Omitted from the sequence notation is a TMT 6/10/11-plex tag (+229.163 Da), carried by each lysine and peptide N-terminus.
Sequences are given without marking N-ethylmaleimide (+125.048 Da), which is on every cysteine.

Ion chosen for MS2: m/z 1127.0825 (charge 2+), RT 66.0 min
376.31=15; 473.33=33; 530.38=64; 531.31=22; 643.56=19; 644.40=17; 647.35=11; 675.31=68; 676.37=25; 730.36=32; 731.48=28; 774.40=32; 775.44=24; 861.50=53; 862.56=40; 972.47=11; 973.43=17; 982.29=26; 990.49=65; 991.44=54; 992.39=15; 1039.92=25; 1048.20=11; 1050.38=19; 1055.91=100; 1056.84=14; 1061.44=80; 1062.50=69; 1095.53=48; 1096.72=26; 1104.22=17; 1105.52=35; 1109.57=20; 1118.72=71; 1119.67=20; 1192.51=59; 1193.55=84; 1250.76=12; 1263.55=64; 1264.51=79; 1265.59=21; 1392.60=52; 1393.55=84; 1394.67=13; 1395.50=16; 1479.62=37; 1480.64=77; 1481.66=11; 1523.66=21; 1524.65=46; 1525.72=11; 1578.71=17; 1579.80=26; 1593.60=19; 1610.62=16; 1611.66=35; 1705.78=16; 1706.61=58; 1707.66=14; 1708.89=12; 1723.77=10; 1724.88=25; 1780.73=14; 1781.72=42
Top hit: TNTEVSEAMAEMSLGPK (99%)
Chemical formula: C89[13C]8H163N21[15N]2O33S2 | Calculated mass: 2252.1434 Da | Precursor mass error: +3.1 ppm | Protein match: Ankyrin repeat and LEM domain-containing protein 2 (Ankle2, Q6P1H6) | Residues: 803-819 | Organism: Mus musculus
Assigned peaks:
376.31=15 (y1); 473.33=33 (y2); 530.38=64 (y3); 531.31=22 (y3 13C); 643.56=19 (y4); 644.40=17 (?); 647.35=11 (a4); 675.31=68 (b4); 676.37=25 (b4 13C); 730.36=32 (y5); 731.48=28 (?); 774.40=32 (b5); 775.44=24 (?); 861.50=53 (y6 or b6); 862.56=40 (?); 972.47=11 (b7-18 or y7-18); 973.43=17 (b7-17 or y7-17); 982.29=26 (?); 990.49=65 (y7 or b7); 991.44=54 (?); 992.39=15 (?); 1039.92=25 (?); 1048.20=11 (?); 1050.38=19 (?); 1055.91=100 (?); 1056.84=14 (?); 1061.44=80 (y8 or b8); 1062.50=69 (?); 1095.53=48 (?); 1096.72=26 (?); 1104.22=17 (?); 1105.52=35 (?); 1109.57=20 (?); 1118.72=71 (?); 1119.67=20 (?); 1192.51=59 (y9 or b9); 1193.55=84 (?); 1250.76=12 (?); 1263.55=64 (y10 or b10); 1264.51=79 (?); 1265.59=21 (?); 1392.60=52 (y11); 1393.55=84 (?); 1394.67=13 (?); 1395.50=16 (?); 1479.62=37 (y12); 1480.64=77 (?); 1481.66=11 (?); 1523.66=21 (b12); 1524.65=46 (?); 1525.72=11 (?); 1578.71=17 (y13); 1579.80=26 (?); 1593.60=19 (b13-17); 1610.62=16 (b13); 1611.66=35 (?); 1705.78=16 (b14-18); 1706.61=58 (?); 1707.66=14 (?); 1708.89=12 (?); 1723.77=10 (b14); 1724.88=25 (?); 1780.73=14 (b15); 1781.72=42 (?)

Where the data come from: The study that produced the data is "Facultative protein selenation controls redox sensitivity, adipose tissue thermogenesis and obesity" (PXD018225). Sampled organism(s): Mus musculus. Digestion protease: trypsin. Peptides were fragmented with CID and the spectra were recorded on LTQ Orbitrap Velos. Fragment masses are of low resolution, good to about 0.5 m/z.